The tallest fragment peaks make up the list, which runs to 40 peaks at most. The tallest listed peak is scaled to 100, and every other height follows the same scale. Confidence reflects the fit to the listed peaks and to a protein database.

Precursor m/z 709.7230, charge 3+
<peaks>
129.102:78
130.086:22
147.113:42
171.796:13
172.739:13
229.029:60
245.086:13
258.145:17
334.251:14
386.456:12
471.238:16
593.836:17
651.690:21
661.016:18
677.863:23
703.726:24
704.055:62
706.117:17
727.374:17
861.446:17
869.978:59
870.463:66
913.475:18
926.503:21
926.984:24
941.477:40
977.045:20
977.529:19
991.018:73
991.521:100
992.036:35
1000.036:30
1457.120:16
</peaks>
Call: KAQQRDVDGATLARLDLEK (strong)
Elemental formula: C89H155N29O31 | Calculated monoisotopic mass: 2126.1444 Da | Cleavages seen: 7 of 18 | Protein's organism: Homo sapiens | Precursor neutral mass: 2126.147 Da | Order not fixed by the main ion series: A2-D6, V7-D8, G9-A13, R14-D16
Fragment annotation:
m/z 129.102: y1-H2O
m/z 130.086: y1-NH3
m/z 147.113: y1
m/z 258.145: y2-H2O
m/z 471.238: b8 2+
m/z 593.836: y11 2+
m/z 677.863: b13 2+
m/z 703.726: parent-H2O 3+
m/z 704.055: parent-NH3 3+
m/z 727.374: b6
m/z 861.446: b16-NH3 2+
m/z 869.978: b16 2+
m/z 926.503: b17 2+
m/z 941.477: b8
m/z 991.018: b18 2+
m/z 991.521: y18-NH3 2+
m/z 1000.036: y18 2+

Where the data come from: Species sampled: Homo sapiens. Recorded for this sample: material: frontal cortex; clinical group: Alzheimer's disease. Proteolysis was carried out with Lys-N. Spectra were acquired by HCD fragmentation; the instrument was Orbitrap Eclipse.